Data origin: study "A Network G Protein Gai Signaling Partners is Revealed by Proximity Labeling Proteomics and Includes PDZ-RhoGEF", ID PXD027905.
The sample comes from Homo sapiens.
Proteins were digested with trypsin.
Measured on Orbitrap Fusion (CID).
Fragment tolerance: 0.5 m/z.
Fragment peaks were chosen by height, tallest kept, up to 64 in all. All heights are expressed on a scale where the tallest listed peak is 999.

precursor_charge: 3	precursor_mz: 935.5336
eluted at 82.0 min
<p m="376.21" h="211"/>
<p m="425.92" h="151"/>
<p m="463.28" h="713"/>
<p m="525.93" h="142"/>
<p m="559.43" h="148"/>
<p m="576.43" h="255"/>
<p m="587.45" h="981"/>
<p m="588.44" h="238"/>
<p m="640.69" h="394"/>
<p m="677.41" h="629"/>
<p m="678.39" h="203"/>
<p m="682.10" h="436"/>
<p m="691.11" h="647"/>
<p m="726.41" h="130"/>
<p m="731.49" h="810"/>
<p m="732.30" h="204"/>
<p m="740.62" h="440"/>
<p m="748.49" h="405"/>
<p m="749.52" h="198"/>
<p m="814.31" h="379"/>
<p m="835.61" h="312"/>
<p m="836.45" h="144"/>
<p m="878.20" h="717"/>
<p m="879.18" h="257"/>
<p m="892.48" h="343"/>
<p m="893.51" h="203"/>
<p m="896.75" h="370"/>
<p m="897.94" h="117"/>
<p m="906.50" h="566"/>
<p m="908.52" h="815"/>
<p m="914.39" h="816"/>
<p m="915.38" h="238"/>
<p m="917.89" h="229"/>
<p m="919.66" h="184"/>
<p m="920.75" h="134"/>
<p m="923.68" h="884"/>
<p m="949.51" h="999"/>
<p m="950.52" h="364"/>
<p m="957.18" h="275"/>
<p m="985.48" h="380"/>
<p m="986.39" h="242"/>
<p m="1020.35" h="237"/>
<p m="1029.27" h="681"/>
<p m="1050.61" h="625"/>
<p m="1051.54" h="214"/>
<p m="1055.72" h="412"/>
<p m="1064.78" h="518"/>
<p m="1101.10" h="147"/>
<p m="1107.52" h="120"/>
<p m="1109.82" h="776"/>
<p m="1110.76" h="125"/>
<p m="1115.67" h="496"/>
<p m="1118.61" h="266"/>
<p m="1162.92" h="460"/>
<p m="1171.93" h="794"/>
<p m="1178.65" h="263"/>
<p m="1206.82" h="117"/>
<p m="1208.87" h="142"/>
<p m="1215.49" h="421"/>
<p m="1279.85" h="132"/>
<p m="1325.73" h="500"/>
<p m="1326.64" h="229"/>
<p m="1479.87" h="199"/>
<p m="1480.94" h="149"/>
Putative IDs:
1) [TMT6plex]-K[TMT6plex]PPPATGTATVM[Oxidation]QTGGSATLSK[TMT6plex] 99%
Share of listed intensity explained: 63%
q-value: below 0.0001
Protein match: Neuron navigator 1 (NAV1, Q8NEY1)
Position in protein: 609-630
Measured neutral mass: 2803.579 Da
Explained peaks:
376.21,y1+
463.28,y2+
576.43,y3+
677.41,y4+
748.49,y5+
835.61,y6+
892.48,y7+
949.51,y8+
1178.65,y10+
1325.73,y11+
1109.82,y21++
587.45,b1+
1279.85,b9+
691.11,b10++
1479.87,b11+
740.62,b11++
814.31,b12++
957.18,b15++
985.48,b16++
1029.27,b17++
1064.78,b18++
1171.93,b20++
1215.49,b21++
1055.72,b18-H2O++
559.43,a1+
525.93,b6++ or y9++
878.20,b13++ or y16++
919.66,b14-H2O++ or y17-H2O++
1050.61,y9+ or b6+
588.44,b1+ 13C
678.39,y4+ 13C
749.52,y5+ 13C
836.45,y6+ 13C
893.51,y7+ 13C
950.52,y8+ 13C
1326.64,y11+ 13C
1480.94,b11+ 13C